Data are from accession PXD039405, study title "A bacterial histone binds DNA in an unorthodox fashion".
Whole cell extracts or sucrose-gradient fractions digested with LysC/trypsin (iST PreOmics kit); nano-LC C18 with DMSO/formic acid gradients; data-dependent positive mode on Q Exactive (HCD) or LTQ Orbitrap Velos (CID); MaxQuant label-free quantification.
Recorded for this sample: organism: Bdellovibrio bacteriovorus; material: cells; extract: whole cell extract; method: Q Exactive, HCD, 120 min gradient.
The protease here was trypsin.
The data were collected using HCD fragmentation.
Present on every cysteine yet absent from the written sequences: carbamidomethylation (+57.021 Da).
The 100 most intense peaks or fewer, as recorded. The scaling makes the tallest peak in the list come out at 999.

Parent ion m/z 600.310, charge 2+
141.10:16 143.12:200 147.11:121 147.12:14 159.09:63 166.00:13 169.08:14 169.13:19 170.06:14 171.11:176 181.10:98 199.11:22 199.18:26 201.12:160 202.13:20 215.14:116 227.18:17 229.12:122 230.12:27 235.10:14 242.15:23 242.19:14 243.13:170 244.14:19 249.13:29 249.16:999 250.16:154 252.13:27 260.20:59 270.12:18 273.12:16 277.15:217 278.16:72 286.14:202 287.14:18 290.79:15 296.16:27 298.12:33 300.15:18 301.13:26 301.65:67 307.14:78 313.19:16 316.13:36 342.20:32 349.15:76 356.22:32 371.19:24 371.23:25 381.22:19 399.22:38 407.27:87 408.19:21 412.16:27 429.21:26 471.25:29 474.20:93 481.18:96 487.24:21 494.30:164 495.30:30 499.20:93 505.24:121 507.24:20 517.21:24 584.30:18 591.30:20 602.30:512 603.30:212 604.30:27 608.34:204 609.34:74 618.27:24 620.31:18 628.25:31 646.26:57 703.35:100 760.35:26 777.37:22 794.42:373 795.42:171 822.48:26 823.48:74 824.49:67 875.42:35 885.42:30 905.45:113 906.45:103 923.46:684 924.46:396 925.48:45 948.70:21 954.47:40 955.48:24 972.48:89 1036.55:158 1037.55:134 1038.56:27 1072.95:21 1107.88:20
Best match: YLEWNSFLK, 0.99
Formula: C59H82N12O15 | Share of listed intensity explained: 57% | Bond coverage: 8 of 8 | Observed mass: 1198.605 Da
Peak annotations:
147.11  y1+
159.09  imm(W)
215.14  internal-LE-CO
242.19  y2-H2O+
243.13  internal-LE
244.14  internal-LE iso1
249.16  a2+
250.16  a2+ iso1
260.20  y2+
277.15  b2+
278.16  b2+ iso1
296.16  y5-NH3++
298.12  internal-EW-H2O
301.13  internal-WN
316.13  internal-EW
349.15  internal-NSF
407.27  y3+
429.21  internal-LEW
494.30  y4+
495.30  y4+ iso1
591.30  precursor-H2O++
608.34  y5+
609.34  y5+ iso1
794.42  y6+
795.42  y6+ iso1
905.45  y7-H2O+
906.45  y7-H2O+ iso1
923.46  y7+
924.46  y7+ iso1
1036.55  y8+
1037.55  y8+ iso1
1038.56  y8+ iso2